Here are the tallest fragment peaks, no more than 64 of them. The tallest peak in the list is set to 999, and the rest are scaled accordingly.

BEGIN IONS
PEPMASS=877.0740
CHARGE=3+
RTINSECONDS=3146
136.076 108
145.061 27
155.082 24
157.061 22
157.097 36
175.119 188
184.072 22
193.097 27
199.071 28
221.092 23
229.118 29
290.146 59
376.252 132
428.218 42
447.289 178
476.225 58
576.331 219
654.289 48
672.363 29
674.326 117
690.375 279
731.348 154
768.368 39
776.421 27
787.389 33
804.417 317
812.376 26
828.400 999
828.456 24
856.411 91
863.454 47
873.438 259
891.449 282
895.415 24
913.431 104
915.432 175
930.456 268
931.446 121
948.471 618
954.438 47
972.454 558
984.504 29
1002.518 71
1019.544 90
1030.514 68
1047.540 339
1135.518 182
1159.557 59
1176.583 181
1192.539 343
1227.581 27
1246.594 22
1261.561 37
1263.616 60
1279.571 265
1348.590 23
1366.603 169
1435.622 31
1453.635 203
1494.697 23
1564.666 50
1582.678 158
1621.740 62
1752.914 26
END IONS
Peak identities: 828.400 y7, 948.471 b7, 972.454 y9, 1192.539 y11, 1047.540 b8, 804.417 b5, 891.449 b6, 690.375 b4, 930.456 b7-H2O, 1279.571 y12, 873.438 b6-H2O, 576.331 b3, 1453.635 y14, 175.119 y1, 1135.518 y10, 1176.583 b9, 447.289 b2, 915.432 y8, 1366.603 y13, 1582.678 y15, 731.348 y6, 376.252 b1, 931.446 b7-NH3, 674.326 y5, 136.076 imm(Y), 1019.544 a8, 1030.514 b8-NH3, 1263.616 b10, 1159.557 b9-NH3, 290.146 y2, 476.225 y3, 1564.666 y15-H2O, 654.289 PGPTWD internal, 954.438 y9-H2O, 863.454 a6, 1261.561 y12-H2O, 157.097 GV internal, 787.389 b5-NH3, 1435.622 y14-H2O, 672.363 b4-H2O, 229.118 VE internal, 145.061 SG internal, 193.097 GY-CO internal, 776.421 a5, 155.082 PG internal, 1494.697 b13, 221.092 GY internal, 1348.590 y13-H2O, 1246.594 b10-NH3
First choice: (tmtpro)-AAENNSGVESSSGYGSPGPTWDR, very strong, 99%
Mods: a TMTpro tag on the N-terminus
Elemental formula: C104[13C]7H166N30[15N]2O42
Error: -0.4 ppm
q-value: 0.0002
Organism: Rattus norvegicus

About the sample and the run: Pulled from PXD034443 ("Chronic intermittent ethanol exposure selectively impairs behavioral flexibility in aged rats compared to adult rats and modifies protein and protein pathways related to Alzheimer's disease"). The sample material stems from Rattus norvegicus. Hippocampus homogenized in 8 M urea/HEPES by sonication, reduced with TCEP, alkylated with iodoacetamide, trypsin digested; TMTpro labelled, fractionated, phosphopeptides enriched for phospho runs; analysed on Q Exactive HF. The sample: material: hippocampus; time: young adult (8 weeks old at start); tmt mix: ethanol gavage and water gavage rats; fraction: 10. Peptides were generated by digestion with trypsin. For these measurements the instrument was Q Exactive HF.